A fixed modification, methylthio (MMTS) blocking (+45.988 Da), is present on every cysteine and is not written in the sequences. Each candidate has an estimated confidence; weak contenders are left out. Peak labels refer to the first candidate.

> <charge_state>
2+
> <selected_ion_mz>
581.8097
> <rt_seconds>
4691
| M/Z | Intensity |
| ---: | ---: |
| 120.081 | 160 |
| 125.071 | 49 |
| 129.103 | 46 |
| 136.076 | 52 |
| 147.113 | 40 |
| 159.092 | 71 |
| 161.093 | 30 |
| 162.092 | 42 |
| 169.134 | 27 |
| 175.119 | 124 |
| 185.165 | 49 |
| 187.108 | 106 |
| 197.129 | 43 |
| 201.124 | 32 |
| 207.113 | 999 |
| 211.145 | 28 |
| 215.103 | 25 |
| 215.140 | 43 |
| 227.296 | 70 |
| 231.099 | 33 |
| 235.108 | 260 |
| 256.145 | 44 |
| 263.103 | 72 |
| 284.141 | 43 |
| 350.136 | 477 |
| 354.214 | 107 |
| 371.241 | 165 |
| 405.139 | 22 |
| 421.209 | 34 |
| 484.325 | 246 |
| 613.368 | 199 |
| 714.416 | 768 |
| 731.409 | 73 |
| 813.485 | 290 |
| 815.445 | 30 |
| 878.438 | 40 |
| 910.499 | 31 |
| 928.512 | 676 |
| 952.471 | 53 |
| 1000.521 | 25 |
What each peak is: y1 (175.119) | y3 (371.241) | y4 (484.325) | y5 (613.368) | y6 (714.416) | y7 (813.485) | y8 (928.512) | b2 (235.108) | b3 (350.136) | y3-NH3 (354.214) | y8-H2O (910.499) | a2 (207.113) | int(PV-CO) (169.134) | int(DV-CO) (187.108) | int(PV) (197.129) | int(VT) (201.124) | int(LP) (211.145) | int(DV) (215.103) | int(TE) (231.099) | int(FD) (263.103) | immonium F (120.081)
Top candidate: SFDVTELPVR 99%
Theoretical neutral mass: 1161.6030 Da; Precursor error: +1.6 ppm; Cleavages seen: 7 of 9; Order not fixed by the main ion series: S1-F2, P8-V9

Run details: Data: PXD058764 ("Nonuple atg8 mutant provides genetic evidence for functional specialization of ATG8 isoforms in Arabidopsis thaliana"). This one is from Arabidopsis thaliana. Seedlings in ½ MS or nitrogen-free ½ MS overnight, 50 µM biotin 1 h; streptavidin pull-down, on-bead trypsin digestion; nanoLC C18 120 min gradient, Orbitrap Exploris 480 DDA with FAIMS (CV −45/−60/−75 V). Conditions of this sample: strain: Col-0; material: seedlings, 7-day-old; extract: streptavidin pull-down of biotinylated proteins, on-bead trypsin digest. Protease: trypsin. Recorded with HCD fragmentation (instrument: Orbitrap Exploris 480).